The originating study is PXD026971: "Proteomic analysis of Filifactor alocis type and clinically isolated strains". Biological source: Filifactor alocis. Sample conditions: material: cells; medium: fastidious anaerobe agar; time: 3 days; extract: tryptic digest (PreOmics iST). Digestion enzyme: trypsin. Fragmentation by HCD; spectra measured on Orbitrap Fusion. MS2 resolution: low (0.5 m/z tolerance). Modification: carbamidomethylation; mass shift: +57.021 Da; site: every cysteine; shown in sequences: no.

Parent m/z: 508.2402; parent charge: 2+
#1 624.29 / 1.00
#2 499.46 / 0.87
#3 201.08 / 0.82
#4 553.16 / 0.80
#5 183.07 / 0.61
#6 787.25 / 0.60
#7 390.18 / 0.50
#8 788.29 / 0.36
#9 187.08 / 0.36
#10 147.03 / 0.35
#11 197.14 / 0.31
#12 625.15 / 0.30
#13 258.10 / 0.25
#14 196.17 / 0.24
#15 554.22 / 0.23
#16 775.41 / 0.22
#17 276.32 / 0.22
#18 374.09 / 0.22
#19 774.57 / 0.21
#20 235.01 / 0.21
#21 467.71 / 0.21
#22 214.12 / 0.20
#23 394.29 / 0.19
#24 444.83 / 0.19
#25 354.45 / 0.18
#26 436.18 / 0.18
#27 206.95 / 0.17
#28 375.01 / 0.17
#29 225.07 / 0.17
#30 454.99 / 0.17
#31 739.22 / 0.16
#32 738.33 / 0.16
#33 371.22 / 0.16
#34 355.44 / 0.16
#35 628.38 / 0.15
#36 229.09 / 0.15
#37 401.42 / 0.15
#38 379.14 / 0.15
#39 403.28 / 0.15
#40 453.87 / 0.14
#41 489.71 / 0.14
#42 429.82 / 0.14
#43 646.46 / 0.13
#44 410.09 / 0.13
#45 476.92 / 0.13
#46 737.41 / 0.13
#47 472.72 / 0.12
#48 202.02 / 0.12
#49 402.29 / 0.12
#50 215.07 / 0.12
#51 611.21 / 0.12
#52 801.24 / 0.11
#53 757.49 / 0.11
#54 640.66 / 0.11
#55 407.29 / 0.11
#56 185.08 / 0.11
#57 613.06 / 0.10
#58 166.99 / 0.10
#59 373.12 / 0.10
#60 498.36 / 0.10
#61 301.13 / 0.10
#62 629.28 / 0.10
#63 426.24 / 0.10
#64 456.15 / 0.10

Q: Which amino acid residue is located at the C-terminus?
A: K, lysine.

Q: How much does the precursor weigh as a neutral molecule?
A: A neutral mass of 1014.466 Da follows from (m/z − 1.00728) × 2.

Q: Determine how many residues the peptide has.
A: A total of 8 residues.

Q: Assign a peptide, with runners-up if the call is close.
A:
  EVYAYNEK [99%]

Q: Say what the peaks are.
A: 624.29 -> y5; 499.46 -> precursor-18^2; 201.08 -> a2; 553.16 -> y4; 787.25 -> y6; 390.18 -> y3; 788.29 -> y6+i; 147.03 -> y1; 625.15 -> y5+i; 258.10 -> y2-18; 554.22 -> y4+i; 374.09 -> b3-18; 394.29 -> y6^2; 229.09 -> b2; 373.12 -> y3-17

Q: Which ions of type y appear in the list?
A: y1, y3, y4, y5 and y6.

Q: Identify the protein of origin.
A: DNA gyrase subunit B (gyrB, D6GSU7), residues 546 to 553.

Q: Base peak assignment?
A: Ion: y5. m/z: 624.29. Corresponds to the last 5 residues (AYNEK), charge 1+.